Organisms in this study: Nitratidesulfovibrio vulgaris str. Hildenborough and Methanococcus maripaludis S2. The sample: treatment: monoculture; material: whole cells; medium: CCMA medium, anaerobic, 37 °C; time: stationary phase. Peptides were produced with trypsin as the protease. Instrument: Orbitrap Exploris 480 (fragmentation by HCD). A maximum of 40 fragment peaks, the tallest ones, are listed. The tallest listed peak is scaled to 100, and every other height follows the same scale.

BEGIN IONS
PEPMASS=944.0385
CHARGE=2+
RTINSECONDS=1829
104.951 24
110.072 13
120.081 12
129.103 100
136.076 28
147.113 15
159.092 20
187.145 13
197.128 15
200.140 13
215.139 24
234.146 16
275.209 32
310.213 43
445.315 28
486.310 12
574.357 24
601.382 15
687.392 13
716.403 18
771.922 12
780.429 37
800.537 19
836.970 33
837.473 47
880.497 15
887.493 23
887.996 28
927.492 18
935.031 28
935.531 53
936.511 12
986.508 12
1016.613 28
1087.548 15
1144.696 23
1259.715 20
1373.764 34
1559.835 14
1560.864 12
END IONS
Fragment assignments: y1 = 147.113 | y2 = 275.209 | y4 = 445.315 | y5 = 574.357 | y7 = 800.537 | y9 = 1016.613 | y10 = 1144.696 | y11 = 1259.715 | y12 = 1373.764 | y12^2 = 687.392 | y13 = 1559.835 | y13^2 = 780.429 | y14^2 = 836.970 | y15^2 = 887.493 | b2 = 215.139 | b9 = 1087.548 | y1-H2O = 129.103 | y13-NH3^2 = 771.922 | b2-H2O = 197.128 | b3-H2O = 310.213 | a2 = 187.145 | p-H2O^2 = 935.031 | p-NH3^2 = 935.531 | immonium W = 159.092 | y14^2+i = 837.473 | y15^2+i = 887.996
Ranked matches:
1. LTLWNDKTDLIEGLKK | 0.99
Chemical formula: C86H143N21O26
Theoretical neutral mass: 1886.0513 Da
Precursor error: +5.9 ppm
Matched intensity: 77%
Cleavages seen: 12 of 15
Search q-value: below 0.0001
Source protein: Replication protein A (rpa, Q6LYF9)
Position in protein: 113-128
Neutral mass: 1886.062 Da
Order not shown by the fragments: T8-D9, G13-L14